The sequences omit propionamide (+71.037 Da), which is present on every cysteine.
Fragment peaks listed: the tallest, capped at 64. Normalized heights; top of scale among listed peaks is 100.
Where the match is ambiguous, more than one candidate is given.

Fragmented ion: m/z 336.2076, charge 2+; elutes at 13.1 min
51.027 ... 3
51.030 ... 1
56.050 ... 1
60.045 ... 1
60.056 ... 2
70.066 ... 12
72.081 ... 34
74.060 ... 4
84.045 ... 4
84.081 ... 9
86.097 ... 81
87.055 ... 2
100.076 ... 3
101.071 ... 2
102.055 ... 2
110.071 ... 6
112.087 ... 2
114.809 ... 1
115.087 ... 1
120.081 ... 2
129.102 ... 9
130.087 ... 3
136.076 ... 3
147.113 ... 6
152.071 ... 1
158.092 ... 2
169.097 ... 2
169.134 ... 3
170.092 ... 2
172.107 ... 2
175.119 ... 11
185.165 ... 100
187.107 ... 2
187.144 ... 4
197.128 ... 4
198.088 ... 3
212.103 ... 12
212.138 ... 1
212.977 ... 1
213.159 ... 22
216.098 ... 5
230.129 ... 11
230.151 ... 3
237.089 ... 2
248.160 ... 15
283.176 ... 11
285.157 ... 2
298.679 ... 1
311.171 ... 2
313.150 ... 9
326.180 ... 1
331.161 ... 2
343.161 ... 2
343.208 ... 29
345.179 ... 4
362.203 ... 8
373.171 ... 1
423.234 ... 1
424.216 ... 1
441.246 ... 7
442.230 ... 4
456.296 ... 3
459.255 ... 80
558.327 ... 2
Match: LVTGPGK, likely, 80%
Measured neutral mass: 670.401 Da
Peak identities: imm(P) (70.066), imm(V) (72.081), imm(T) (74.060), imm(K-NH3) (84.081), imm(L/I) (86.097), y1-H2O (129.102), y1-NH3 (130.087), y1 (147.113), a2 (185.165), y2-NH3 (187.107), int. GPG (212.103), b2 (213.159), y5(2+) (230.129), y3-H2O (283.176), int. TGPG (313.150), y5-H2O (441.246), y5-NH3 (442.230), y5 (459.255), y6 (558.327)

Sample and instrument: The sample was taken from Bos taurus. Recorded for this sample: strain: German Holstein; material: kidney cortex and medulla; medium: total mixed ration, 15% crude protein. Digestion enzyme: trypsin. What were the spectra measured on? Q Exactive HF.